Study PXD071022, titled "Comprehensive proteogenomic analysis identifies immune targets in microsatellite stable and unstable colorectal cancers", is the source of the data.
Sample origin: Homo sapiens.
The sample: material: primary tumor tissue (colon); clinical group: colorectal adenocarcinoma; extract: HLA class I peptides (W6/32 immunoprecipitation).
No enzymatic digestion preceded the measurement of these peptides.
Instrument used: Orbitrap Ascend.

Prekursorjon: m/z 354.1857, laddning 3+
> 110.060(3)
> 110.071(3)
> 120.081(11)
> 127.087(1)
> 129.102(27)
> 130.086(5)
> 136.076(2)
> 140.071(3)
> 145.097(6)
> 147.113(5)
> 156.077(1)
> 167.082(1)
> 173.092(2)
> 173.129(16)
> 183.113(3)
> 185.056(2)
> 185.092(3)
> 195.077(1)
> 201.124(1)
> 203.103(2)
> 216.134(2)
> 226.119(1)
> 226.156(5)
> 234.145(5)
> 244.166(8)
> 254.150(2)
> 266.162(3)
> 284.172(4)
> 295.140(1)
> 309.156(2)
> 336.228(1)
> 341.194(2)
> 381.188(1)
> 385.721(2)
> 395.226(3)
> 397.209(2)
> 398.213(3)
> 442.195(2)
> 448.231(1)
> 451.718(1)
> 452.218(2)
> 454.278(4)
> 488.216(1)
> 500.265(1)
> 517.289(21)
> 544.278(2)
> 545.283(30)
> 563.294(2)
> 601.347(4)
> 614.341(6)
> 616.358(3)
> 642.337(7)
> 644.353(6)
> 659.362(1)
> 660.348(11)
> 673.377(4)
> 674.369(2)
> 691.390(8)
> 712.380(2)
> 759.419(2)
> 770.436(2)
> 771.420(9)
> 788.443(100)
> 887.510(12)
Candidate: QTTEFGIHK
Estimated confidence: highly likely, 90%
Other contenders: none found
Modified residues: none
Chemical formula: C47H73N13O15
Theoretical neutral mass: 1059.5349 Da
Bond coverage: 4 of 8
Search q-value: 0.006
Protein's organism: Homo sapiens
Ions assigned: imm(H) at 110.071, imm(F) at 120.081, y1-H2O at 129.102, y1-NH3 at 130.086, y1 at 147.113, y2-H2O at 266.162, y2 at 284.172, b4-H2O at 442.195, y4 at 454.278, y5 at 601.347, y6-H2O at 712.380